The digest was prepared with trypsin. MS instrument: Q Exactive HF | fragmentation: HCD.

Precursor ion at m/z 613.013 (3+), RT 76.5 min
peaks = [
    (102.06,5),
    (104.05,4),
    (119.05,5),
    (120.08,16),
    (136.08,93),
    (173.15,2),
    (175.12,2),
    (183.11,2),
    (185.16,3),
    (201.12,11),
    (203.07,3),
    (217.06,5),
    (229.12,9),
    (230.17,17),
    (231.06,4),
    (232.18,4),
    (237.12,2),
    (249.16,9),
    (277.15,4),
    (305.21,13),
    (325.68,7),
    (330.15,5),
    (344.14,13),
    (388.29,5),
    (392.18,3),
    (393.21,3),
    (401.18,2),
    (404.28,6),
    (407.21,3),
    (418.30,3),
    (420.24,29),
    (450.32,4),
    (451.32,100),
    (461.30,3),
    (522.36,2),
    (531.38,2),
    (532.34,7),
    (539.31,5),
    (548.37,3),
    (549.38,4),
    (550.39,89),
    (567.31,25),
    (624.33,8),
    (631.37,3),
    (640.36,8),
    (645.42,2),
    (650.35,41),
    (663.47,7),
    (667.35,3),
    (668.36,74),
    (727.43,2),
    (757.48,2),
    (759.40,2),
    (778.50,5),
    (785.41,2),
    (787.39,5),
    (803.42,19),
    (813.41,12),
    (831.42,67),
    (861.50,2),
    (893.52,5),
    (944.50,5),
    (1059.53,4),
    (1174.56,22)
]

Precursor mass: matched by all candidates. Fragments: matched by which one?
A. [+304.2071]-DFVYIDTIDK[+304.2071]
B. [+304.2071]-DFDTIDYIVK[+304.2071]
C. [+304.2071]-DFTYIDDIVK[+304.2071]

[+304.2071]-DFTYIDDIVK[+304.2071], choice C. Matches among the b and y ions: 3 for A, 6 for B and 12 for C.

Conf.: 0.99
Fragment ions: F immonium at 120.08, Y immonium at 136.08, internal ID-CO at 201.12, internal DD-CO at 203.07, internal ID at 229.12, internal DD at 231.06, internal YI-CO at 249.16, internal YI at 277.15, whole tag at 305.21, internal IDD at 344.14, internal YID at 392.18, b1 at 420.24, y1 at 451.32, a2 at 539.31, y2 at 550.39, b2 at 567.31, a3 at 640.36, b3-H2O at 650.35, y3 at 663.47, b3 at 668.36, y4 at 778.50, a4 at 803.42, b4-H2O at 813.41, b4 at 831.42, y5 at 893.52, b5 at 944.50, b6 at 1059.53, b7 at 1174.56